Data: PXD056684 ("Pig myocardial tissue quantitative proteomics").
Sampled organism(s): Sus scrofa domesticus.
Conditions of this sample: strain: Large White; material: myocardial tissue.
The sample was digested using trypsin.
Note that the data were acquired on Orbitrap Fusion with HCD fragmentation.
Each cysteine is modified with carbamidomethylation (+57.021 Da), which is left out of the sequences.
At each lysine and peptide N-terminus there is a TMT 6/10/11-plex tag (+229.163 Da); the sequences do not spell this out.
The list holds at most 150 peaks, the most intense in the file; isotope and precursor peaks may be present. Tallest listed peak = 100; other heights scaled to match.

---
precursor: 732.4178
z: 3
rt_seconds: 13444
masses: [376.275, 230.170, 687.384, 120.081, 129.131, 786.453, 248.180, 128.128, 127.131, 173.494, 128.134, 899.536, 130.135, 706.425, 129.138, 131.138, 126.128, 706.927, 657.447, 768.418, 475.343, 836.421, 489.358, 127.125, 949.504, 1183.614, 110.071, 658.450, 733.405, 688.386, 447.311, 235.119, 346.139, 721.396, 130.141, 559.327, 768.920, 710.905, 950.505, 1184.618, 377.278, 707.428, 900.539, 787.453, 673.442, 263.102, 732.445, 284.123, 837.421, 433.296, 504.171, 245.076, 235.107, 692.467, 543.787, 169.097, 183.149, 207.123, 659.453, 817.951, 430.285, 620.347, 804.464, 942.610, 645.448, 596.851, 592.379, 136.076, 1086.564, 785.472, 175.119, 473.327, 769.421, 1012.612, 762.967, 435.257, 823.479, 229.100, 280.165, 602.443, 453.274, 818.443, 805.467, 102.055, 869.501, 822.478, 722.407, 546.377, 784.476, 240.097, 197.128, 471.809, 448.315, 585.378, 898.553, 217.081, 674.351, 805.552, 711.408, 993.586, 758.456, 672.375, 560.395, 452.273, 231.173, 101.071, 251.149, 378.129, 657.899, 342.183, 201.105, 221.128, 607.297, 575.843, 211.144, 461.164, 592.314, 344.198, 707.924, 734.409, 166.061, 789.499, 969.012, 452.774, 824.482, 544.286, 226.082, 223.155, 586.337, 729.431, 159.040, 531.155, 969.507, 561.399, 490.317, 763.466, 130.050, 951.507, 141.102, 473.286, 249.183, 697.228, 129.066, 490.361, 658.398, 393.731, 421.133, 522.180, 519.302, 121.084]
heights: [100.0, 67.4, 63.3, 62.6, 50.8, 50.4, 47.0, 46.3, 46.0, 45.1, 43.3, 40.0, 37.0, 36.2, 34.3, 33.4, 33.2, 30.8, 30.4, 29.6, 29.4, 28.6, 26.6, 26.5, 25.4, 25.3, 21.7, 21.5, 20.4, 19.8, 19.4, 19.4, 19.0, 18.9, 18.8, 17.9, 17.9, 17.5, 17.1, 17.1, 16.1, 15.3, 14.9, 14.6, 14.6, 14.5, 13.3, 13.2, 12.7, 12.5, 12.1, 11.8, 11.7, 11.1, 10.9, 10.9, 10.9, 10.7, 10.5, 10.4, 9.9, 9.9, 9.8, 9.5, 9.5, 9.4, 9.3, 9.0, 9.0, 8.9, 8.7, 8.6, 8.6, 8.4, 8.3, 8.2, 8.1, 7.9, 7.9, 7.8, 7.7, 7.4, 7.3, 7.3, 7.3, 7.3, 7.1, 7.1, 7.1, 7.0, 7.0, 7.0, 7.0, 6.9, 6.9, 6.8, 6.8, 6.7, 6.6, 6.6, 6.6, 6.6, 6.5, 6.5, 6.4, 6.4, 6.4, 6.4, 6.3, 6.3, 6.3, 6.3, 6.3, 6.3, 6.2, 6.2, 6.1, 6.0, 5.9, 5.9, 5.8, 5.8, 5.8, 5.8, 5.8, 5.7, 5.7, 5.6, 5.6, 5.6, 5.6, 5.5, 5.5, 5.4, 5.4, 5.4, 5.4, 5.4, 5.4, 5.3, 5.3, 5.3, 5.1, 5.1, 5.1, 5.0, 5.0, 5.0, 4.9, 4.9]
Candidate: SLEQVLLPHIDTFLQGR
Assignment confidence: secure
Other contenders: none in contention
Calculated mass: 2194.2313 Da
Precursor mass error: +0.1 ppm
Cleavages seen: 13 of 16
Measured neutral mass: 2194.232 Da
Order taken from the database: S1-L2, L14-G16
Annotated peaks: 101.071 -> imm(Q), 102.055 -> imm(E), 110.071 -> imm(H), 120.081 -> imm(F), 121.084 -> imm(F) 13C, 126.128 -> reporter ion, 127.125 -> reporter ion, 127.131 -> reporter ion, 128.128 -> reporter ion, 128.134 -> reporter ion, 129.131 -> reporter ion, 129.138 -> reporter ion, 130.135 -> reporter ion, 130.141 -> reporter ion, 131.138 -> reporter ion, 175.119 -> y1, 230.170 -> tag ion, 231.173 -> tag ion 13C, 430.285 -> b2, 473.286 -> y4, 543.787 -> y9^2, 544.286 -> y9^2 13C, 559.327 -> b3, 592.314 -> y10^2, 620.347 -> y5, 687.384 -> b4, 688.386 -> b4 13C, 721.396 -> y6, 758.456 -> a5, 786.453 -> b5, 787.453 -> b5 13C, 836.421 -> y7, 837.421 -> y7 13C, 899.536 -> b6, 900.539 -> b6 13C, 949.504 -> y8, 950.505 -> y8 13C, 951.507 -> y8 13C2, 1012.612 -> b7, 1086.564 -> y9, 1183.614 -> y10, 1184.618 -> y10 13C